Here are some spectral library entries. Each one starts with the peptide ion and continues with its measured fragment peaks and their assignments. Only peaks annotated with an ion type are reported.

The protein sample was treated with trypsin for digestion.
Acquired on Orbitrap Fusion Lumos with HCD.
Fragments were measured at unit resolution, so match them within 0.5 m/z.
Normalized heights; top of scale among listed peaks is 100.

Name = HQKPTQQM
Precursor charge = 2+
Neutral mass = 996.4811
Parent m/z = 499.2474
248.18, 14 (b2-H2O)
249.15, 26 (b2-NH3)
260.13, 58 (y2-H2O)
266.17, 84 (b2)
278.20, 31 (y2)
388.18, 14 (y3-H2O)
389.20, 19 (y3-NH3)
394.26, 36 (b3)
424.93, 71 (b7++)
473.34, 35 (b4-H2O)
490.64, 100 (parent-H2O++)
491.35, 67 (b4)
574.38, 19 (b5-H2O)
587.32, 19 (y5-NH3)
592.37, 21 (b5)
604.28, 54 (y5)
605.33, 22 (y5 M+1)
702.43, 15 (b6-H2O)
703.38, 29 (b6-NH3)
715.35, 17 (y6-NH3)
720.41, 60 (b6)
721.47, 26 (b6 M+1)
732.42, 54 (y6)
733.43, 26 (y6 M+1)
842.42, 14 (y7-H2O)
860.44, 36 (y7)
861.47, 20 (y7 M+1)
Confidence: secure, 99%